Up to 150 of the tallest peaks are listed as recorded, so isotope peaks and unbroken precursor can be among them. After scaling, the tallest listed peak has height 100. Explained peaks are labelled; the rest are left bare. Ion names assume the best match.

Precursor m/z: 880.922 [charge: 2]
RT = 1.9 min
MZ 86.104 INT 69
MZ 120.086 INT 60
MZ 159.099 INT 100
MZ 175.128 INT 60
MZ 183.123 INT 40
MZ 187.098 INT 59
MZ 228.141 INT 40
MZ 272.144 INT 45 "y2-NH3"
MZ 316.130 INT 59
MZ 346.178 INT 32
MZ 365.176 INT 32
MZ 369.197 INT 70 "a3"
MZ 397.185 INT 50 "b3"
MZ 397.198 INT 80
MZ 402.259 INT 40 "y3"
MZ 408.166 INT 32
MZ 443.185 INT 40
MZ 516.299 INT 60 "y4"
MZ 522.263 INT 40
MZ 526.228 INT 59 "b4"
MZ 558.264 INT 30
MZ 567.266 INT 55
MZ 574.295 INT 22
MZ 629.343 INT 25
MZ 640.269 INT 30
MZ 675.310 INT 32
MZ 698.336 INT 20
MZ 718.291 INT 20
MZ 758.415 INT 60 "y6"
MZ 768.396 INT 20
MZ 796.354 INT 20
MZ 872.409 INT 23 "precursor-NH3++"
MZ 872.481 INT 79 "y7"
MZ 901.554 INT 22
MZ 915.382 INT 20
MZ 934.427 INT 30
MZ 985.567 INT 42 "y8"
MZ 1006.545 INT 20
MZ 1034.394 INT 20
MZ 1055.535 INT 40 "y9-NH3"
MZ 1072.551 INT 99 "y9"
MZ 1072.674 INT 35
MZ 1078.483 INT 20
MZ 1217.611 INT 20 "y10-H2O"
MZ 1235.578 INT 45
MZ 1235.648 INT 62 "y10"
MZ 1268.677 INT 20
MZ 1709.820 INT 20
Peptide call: [Gln->pyro-Glu]-QVWEYSLNLENLNR (0.99)
PTMs: cyclisation to pyroglutamate on the N-terminus
Chemical formula: C79H117N21O25
Theoretical neutral mass: 1759.8529 Da
Backbone bonds with an ion: 8 of 13
Source protein: DNA polymerase III subunit alpha (dnaE, P56157)
Species: Helicobacter pylori
Residues the ladder does not order: Q1-W3, L9-E10, L12-R14

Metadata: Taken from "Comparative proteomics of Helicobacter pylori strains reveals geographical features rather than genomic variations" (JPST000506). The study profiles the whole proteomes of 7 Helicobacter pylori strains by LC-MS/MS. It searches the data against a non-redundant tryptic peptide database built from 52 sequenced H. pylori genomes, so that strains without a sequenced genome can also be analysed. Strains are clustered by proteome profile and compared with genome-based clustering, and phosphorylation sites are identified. Recorded for this sample: organism: Helicobacter pylori. Cleavage enzyme: trypsin.